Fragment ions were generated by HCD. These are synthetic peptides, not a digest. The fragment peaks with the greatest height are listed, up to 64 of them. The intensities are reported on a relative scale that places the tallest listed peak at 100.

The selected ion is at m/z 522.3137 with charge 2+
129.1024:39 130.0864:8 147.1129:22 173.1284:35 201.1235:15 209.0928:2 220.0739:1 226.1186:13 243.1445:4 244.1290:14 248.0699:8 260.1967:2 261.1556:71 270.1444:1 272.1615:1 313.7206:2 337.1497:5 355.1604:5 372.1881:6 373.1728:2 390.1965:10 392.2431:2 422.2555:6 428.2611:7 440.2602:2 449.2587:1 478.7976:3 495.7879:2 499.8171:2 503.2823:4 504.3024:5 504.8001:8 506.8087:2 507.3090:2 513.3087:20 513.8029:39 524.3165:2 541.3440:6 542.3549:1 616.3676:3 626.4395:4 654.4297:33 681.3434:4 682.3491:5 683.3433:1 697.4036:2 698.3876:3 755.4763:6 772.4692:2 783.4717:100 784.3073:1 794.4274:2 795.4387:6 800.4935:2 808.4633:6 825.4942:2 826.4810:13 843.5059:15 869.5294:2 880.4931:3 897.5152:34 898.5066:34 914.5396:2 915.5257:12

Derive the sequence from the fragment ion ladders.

Precursor m/z 522.3137 at 2+ works out to 1042.613 Da neutral mass.

In the y series, reading runs from the C-terminus and begins at water plus a proton (19.018):
y1 147.1129: +128.0951 = K
y2 261.1556: +114.0427 = N
y3 390.1965: +129.0409 = E
y4 503.2823: +113.0858 = L/I
y5 616.3676: +113.0853 = L/I
y6 772.4692: +156.1016 = R
y7 843.5059: +71.0367 = A
From the final y ion to the full peptide (MH+): 200.11 = a gap (could be L/I + S, or T + V, in either order)

b ladder as read from the N-terminus, with a proton (1.007) as the base:
b2 201.1235: +200.1162 = a gap (could be L/I + S, or T + V, in either order)
b3 272.1615: +71.0380 = A
b4 428.2611: +156.0996 = R
b5 541.3440: +113.0829 = L/I
b6 654.4297: +113.0857 = L/I
b7 783.4717: +129.0420 = E
b8 897.5152: +114.0435 = N
From the final b ion to the full peptide (MH+, water subtracted): 128.09 = K

That gives <gap 200.1162>ARLLENK; these steps do not settle the rest. Read L as L or I.

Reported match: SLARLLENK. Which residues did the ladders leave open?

200.1162: SL, 200.116 by calculation
The peptide's calculated mass is 1042.613 Da.

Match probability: 0.99
Annotated peaks: y1-H2O at 129.1024; y1-NH3 at 130.0864; y1 at 147.1129; a2 at 173.1284; b2 at 201.1235; y2-H2O at 243.1445; y2-NH3 at 244.1290; y2 at 261.1556; b3 at 272.1615; y3-H2O at 372.1881; y3-NH3 at 373.1728; y3 at 390.1965; b7++ at 392.2431; y7++ at 422.2555; b4 at 428.2611; b8-H2O++ at 440.2602; b8++ at 449.2587; y8++ at 478.7976; y4 at 503.2823; p-H2O++ at 513.3087; p-NH3++ at 513.8029; b5-NH3 at 524.3165; b5 at 541.3440; y5 at 616.3676; b6 at 654.4297; a7 at 755.4763; y6 at 772.4692; b7 at 783.4717; y7-H2O at 825.4942; y7-NH3 at 826.4810; y7 at 843.5059; b8-NH3 at 880.4931; b8 at 897.5152